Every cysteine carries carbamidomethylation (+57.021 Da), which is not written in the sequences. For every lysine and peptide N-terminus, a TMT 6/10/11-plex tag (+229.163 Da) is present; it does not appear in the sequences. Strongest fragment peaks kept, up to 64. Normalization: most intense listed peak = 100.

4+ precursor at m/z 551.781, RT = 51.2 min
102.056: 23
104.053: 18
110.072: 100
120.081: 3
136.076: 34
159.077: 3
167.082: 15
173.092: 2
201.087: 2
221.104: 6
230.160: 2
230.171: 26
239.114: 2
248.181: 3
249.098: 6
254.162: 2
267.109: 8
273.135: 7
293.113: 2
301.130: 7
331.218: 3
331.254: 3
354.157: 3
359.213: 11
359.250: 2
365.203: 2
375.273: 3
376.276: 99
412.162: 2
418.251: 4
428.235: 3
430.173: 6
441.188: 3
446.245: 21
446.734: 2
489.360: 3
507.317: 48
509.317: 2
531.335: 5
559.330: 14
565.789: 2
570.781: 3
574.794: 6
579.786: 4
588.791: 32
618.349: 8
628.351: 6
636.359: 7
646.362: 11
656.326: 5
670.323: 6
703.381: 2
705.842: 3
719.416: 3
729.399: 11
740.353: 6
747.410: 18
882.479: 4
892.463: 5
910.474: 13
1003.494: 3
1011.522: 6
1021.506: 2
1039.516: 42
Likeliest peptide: ESLSTYEHYASAEMK
Est. probability: 0.99
Other candidates: n/a
Theoretical neutral mass: 2203.0873 Da | Cleavages seen: 13 of 14 | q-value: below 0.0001 | Protein's organism: Mus musculus | Residues whose order the peaks leave open: S11-A12
Peak annotations:
102.056 → imm(E)
104.053 → imm(M)
110.072 → imm(H)
136.076 → imm(Y)
159.077 → internal AS
173.092 → internal AE-28
201.087 → internal AE
230.171 → whole tag
239.114 → internal EH-28
249.098 → internal EH-18
254.162 → y2^2+
267.109 → internal EH
273.135 → internal HY-28
293.113 → internal YE
301.130 → internal HY
331.218 → a1
359.213 → b1
359.250 → y1-17
376.276 → y1
412.162 → internal YEH-18
418.251 → a2
428.235 → b2-18
430.173 → internal YEH
446.245 → b2
507.317 → y2
531.335 → a3
559.330 → b3
579.786 → b8-18^2+
588.791 → b8^2+
618.349 → y3-18
628.351 → b4-18
636.359 → y3
646.362 → b4
670.323 → b9^2+
705.842 → b10^2+
719.416 → a5
729.399 → b5-18
740.353 → b11-18^2+
747.410 → b5
882.479 → a6
892.463 → b6-18
910.474 → b6
1011.522 → a7
1021.506 → b7-18
1039.516 → b7

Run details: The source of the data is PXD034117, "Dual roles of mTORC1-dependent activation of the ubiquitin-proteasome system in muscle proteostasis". This sample is of Mus musculus origin. Conditions of this sample: material: skeletal muscle. Enzyme used for proteolysis: trypsin. Spectra from Q Exactive HF.